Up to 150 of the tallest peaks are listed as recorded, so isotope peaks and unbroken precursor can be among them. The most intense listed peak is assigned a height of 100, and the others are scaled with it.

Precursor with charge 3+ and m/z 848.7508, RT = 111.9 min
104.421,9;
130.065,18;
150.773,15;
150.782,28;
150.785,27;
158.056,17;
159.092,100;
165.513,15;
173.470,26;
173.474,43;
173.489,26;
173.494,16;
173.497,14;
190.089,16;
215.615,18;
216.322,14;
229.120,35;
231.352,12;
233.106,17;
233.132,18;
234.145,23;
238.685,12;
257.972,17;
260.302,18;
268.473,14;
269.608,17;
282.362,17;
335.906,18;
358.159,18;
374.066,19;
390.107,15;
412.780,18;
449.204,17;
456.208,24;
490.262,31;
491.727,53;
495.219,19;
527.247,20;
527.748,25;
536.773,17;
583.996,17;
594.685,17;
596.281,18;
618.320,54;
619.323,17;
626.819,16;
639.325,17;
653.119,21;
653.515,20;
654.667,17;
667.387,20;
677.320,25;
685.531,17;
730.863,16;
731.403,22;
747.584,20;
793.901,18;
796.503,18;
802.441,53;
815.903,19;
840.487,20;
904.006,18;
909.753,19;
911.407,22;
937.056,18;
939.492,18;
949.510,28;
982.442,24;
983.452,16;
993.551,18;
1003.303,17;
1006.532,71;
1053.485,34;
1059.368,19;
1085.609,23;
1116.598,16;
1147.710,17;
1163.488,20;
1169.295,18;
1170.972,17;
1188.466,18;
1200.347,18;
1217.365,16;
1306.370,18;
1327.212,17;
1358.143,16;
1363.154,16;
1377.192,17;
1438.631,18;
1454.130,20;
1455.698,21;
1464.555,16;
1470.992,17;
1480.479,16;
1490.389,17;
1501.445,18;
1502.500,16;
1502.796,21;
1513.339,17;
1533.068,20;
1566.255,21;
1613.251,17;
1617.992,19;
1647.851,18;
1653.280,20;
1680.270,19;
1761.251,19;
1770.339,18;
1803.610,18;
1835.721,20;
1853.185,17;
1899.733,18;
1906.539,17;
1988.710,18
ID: AAGPTDPETAAALDAWGFALQQQSK (0.90)
Modified residues: none; Molecular formula: C112H170N30O38; Bond coverage: 10 of 24; From protein: Uncharacterized protein (CHLRE_12g495250v5, A0A2K3D212); Protein positions: 455-479; Taxon: Chlamydomonas reinhardtii; Observed mass: 2543.231 Da; Order taken from the database: A1-A10, L13-W16, S24-K25
Marked peaks:
- 234.15: y2
- 490.26: y4
- 618.32: y5
- 731.40: y6
- 802.44: y7
- 949.51: y8
- 1006.53: y9
- 911.41: b10
- 982.44: b11
- 1053.49: b12
- 495.22: b6-H2O
- 159.09: immonium W
- 619.32: y5 13C
- 983.45: b11 13C

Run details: Sampled organism(s): Chlamydomonas reinhardtii. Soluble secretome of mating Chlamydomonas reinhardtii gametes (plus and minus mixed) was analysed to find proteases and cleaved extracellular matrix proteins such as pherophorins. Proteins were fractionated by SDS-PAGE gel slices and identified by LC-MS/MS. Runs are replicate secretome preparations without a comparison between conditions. Sample conditions: material: soluble secretome of mating gametes; extract: SDS-PAGE gel slice, tryptic digest. Digestion: trypsin. Instrument: Orbitrap Fusion.